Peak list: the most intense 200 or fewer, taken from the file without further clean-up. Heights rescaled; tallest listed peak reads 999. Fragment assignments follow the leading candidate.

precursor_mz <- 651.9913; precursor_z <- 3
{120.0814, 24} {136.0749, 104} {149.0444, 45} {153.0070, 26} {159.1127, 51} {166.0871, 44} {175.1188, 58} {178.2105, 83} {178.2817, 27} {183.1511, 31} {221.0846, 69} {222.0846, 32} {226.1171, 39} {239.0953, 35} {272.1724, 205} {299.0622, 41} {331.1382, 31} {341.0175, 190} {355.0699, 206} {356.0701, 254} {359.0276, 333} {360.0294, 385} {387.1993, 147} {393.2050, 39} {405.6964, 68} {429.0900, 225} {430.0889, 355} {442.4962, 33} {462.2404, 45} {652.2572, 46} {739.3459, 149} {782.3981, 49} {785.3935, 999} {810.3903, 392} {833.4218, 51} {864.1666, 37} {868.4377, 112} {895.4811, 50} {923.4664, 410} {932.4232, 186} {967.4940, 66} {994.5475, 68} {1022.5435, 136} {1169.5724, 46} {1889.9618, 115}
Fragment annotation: {"175.1188": "y1+", "272.1724": "y2+", "785.3935": "y6+", "393.2050": "y6++", "932.4232": "y7+", "739.3459": "b7+", "810.3903": "b8+", "405.6964": "b8++", "923.4664": "b9+", "462.2404": "b9++", "1022.5435": "b10+", "1169.5724": "b11+", "967.4940": "y8-CH4SO+", "833.4218": "y14-H2O++", "994.5475": "a10+"}
Ranked matches:
  GGRPNEQALVM(ox)PTWEPR [0.90]
Modifications: oxidation on M11 | Monoisotopic mass: 1952.9527 Da | Explained intensity: 48% | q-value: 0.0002 | Taxon: Trichoplusia ni | Observed mass: 1952.952 Da

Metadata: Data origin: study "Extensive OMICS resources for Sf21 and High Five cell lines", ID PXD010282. The study covers Spodoptera frugiperda and Trichoplusia ni. Sample conditions: strain: High Five; material: cells; extract: tryptic peptides, high pH reversed-phase prefractionated; method: MaxQuant Andromeda peak list, HCD FTMS. Proteins were subjected to digestion with trypsin. Charge deconvolution was applied to those fragments whose charge was readable.